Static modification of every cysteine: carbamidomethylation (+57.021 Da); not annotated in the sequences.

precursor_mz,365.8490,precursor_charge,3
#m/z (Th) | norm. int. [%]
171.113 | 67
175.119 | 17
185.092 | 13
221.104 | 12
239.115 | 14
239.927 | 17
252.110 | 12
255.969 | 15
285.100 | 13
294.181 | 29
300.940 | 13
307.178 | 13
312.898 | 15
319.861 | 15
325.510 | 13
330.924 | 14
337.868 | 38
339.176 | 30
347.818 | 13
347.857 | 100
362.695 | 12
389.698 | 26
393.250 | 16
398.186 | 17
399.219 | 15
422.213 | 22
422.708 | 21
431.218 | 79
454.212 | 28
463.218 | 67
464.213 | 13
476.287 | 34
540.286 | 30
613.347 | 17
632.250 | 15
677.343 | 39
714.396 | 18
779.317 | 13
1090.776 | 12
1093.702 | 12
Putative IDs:
* GLM(ox)THM(ox)VFK - 99%
Elemental formula: C48H78N12O13S2
Calculated monoisotopic mass: 1094.5253 Da
Precursor error: -0.1 ppm
Share of listed intensity explained: 50%
Stretches of unproven order: G1-L2, F8-K9
Interpreted peaks:
| m/z | ion |
|---|---|
| 171.113 | b2 |
| 294.181 | y2 |
| 307.178 | y5-CH4SO^2 |
| 339.176 | y5^2 |
| 389.698 | y6^2 |
| 393.250 | y3 |
| 431.218 | y7-CH4SO^2 |
| 454.212 | y7-H2O^2 |
| 463.218 | y7^2 |
| 476.287 | y4-CH4SO |
| 540.286 | y4 |
| 613.347 | y5-CH4SO |
| 677.343 | y5 |
| 714.396 | y6-CH4SO |

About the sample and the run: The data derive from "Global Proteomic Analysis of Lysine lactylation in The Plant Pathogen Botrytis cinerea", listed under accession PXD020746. Proteome-wide survey of lysine lactylation in the necrotrophic plant pathogen Botrytis cinerea. Mycelial proteins from a pooled set of cultures were digested, lactylated peptides were enriched with a pan anti-lactyllysine antibody and identified by LC-MS/MS; there is no comparison between conditions. Sample conditions: organism: Botrytis cinerea; strain: B05.10; material: mycelium; genotype: wild type; medium: YEPD; extract: anti-lactyllysine enriched tryptic peptides. The peptides come from proteins digested with trypsin. Data were collected with HCD fragmentation on Q Exactive HF.